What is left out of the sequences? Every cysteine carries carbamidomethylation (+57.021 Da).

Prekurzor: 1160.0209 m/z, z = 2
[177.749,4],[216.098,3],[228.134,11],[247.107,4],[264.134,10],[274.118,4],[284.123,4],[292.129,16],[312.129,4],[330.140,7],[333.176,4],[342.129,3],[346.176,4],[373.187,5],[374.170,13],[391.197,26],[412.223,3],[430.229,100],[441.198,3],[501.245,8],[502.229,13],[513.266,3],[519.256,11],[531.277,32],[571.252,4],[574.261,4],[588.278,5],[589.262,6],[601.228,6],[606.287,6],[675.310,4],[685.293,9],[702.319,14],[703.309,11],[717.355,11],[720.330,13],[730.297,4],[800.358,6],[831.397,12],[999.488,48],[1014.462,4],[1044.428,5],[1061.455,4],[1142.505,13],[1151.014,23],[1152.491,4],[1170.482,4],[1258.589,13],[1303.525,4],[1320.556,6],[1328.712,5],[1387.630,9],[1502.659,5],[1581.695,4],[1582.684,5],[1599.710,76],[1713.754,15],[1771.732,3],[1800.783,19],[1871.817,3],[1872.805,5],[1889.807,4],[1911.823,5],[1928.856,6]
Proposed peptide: QYVQSNPDEVCPANWTPGEK
ID confidence: 99%
Alternative assignments: none
Modifications: only the fixed ones | Molecular formula: C100H147N27O35S | Mass error: -0.0 ppm | Bond coverage: 14 of 19 | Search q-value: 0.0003 | Measured neutral mass: 2318.027 Da | Specificity: one end was not made by the enzyme | Residues whose order the peaks leave open: Q1-Y2, V10-C11, P12-A13, G18-K20
Ions assigned: 430.229: y4, 1599.710: y14, 999.488: y9, 531.277: y5, 391.197: b3, 1151.014: prec-H2O^2+, 1800.783: y16, 292.129: b2, 1713.754: y15, 702.319: b6-H2O, 502.229: b4-NH3, 374.170: b3-NH3, 1258.589: y11, 1142.505: b10-H2O, 720.330: b6, 831.397: y7, 519.256: b4, 717.355: y6, 703.309: b6-NH3, 228.134: int(VQ), 264.134: a2, 1387.630: y12, 501.245: b4-H2O, 330.140: int(QSN), 800.358: y14^2+, 606.287: b5, 589.262: b5-NH3, 1928.856: y17, 1320.556: b11, 601.228: int(PDEVC), 588.278: b5-H2O, 1582.684: y14-NH3, 373.187: b3-H2O, 1044.428: b9-NH3, 1502.659: y13, 1911.823: y17-NH3, 284.123: int(PGE), 1581.695: y14-H2O, 274.118: b2-H2O, 1014.462: y18^2+, 1303.525: b11-NH3, 333.176: y3, 571.252: y10-H2O^2+, 1061.455: b9, 312.129: int(QSN-H2O), 1889.807: b16, 441.198: int(PDEV), 216.098: int(QS), 1771.732: b15-NH3, 412.223: y4-H2O, 513.266: y5-H2O, 342.129: int(PDE)

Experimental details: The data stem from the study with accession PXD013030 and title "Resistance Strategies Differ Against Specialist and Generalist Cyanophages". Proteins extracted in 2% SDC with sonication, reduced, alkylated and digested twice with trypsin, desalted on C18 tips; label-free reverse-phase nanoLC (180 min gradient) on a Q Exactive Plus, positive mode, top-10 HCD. Recorded for this sample: organism: Synechococcus; treatment: cyanophage infection. Peptides were generated by digestion with trypsin. Spectra were acquired by HCD fragmentation.